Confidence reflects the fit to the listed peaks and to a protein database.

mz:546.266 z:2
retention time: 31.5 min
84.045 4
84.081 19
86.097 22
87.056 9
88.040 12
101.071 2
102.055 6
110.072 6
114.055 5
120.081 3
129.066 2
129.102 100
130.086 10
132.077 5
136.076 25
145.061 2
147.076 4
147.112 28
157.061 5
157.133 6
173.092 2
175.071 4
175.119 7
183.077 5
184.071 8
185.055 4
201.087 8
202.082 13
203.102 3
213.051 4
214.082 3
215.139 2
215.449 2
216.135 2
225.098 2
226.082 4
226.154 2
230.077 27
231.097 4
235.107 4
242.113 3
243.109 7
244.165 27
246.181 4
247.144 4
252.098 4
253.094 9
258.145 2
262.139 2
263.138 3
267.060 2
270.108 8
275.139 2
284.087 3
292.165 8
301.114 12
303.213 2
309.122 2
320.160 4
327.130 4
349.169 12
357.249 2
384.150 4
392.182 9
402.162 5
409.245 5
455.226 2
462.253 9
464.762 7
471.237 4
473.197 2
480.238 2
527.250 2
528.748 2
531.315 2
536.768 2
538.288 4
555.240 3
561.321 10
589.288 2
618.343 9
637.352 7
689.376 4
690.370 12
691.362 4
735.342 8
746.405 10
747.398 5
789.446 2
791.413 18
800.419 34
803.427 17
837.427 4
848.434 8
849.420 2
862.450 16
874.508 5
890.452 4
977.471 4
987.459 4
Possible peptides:
  NDATEVLSDK	99%
Molecular formula: C44H74N12O20
Theoretical neutral mass: 1090.5142 Da
Intensity explained: 48%
Bonds covered: 9 of 9
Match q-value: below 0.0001
Taxon: Nasonia vitripennis
Order not fixed by the main ion series: none
Identified fragments: 84.05 immonium E-H2O; 84.08 immonium K-NH3; 86.10 immonium L/I; 87.06 a1; 88.04 immonium D; 102.06 immonium E; 129.10 y1-H2O; 130.09 y1-NH3; 147.11 y1; 202.08 a2; 213.05 b2-NH3; 230.08 b2; 262.14 y2; 284.09 b3-NH3; 301.11 b3; 349.17 y3; 384.15 b4-H2O; 402.16 b4; 462.25 y4; 480.24 y9-H2O++; 561.32 y5; 690.37 y6; 791.41 y7; 862.45 y8; 977.47 y9
Probable co-eluting peptide: YKYVEYVK/2 at m/z 546.29, with 246.18 y2; 292.17 b2; 409.25 y3; 455.23 b3; 538.29 y4; 637.35 y5; 800.42 y6

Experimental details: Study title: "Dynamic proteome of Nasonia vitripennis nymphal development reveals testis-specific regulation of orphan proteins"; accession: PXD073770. Organism(s): Nasonia vitripennis. Digestion protease: trypsin. Data acquired on Q Exactive HF.